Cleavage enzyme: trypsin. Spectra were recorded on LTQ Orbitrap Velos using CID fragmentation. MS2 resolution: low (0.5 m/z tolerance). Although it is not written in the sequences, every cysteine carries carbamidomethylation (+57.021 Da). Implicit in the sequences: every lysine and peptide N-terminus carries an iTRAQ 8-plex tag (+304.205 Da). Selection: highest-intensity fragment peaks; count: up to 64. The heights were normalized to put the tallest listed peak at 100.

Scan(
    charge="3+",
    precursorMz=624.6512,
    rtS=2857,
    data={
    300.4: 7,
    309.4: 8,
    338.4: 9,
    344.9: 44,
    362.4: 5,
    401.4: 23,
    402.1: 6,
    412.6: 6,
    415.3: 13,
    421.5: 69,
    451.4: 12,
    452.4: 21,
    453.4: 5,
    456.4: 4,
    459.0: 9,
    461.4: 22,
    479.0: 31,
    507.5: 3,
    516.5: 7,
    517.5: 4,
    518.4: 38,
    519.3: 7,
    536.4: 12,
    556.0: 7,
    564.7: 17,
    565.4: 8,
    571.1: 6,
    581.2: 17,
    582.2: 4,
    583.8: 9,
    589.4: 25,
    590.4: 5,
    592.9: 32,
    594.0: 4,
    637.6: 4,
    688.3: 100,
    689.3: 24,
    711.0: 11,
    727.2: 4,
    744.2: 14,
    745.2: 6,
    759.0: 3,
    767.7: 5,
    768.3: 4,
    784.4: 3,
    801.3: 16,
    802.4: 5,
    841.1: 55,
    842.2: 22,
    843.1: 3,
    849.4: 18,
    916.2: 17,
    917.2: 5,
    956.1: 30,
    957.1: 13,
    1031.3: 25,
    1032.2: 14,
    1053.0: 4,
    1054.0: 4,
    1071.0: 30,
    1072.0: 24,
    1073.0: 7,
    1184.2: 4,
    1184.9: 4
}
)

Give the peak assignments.
| m/z | ion |
|---|---|
| 688.3 | b5 |
| 421.5 | y6++ |
| 841.1 | y6 |
| 518.4 | b3 |
| 592.9 | y9++ |
| 479.0 | y7++ |
| 956.1 | y7 |
| 1031.3 | b8 |
| 689.3 | b5 isotope |
| 401.4 | b6++ |
| 842.2 | y6 isotope |
| 849.4 | b13++ |
| 916.2 | b7 |
| 564.7 | b9++ |
| 581.2 | y4 |
| 801.3 | b6 |
| 744.2 | y5 |
| 1032.2 | b8 isotope |
| 957.1 | y7 isotope |
| 536.4 | y8++ |
| 711.0 | b11++ |
| 583.8 | y9-H2O++ |
| 459.0 | b7++ |
| 309.4 | b4++ |
| 519.3 | b3 isotope |
| 745.2 | y5 isotope |
| 917.2 | b7 isotope |
| 802.4 | b6 isotope |
| 767.7 | b12++ |
| 727.2 | y5-NH3 |
| 1184.2 | y9 |
| 582.2 | y4 isotope |

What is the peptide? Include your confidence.
GVGVALDDPYENYR
Certainty: near certain

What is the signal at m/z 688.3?
Peak at m/z 688.3, assigned b5: the first 5 residues (GVGVA), charge 1+.

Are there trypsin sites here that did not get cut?
No.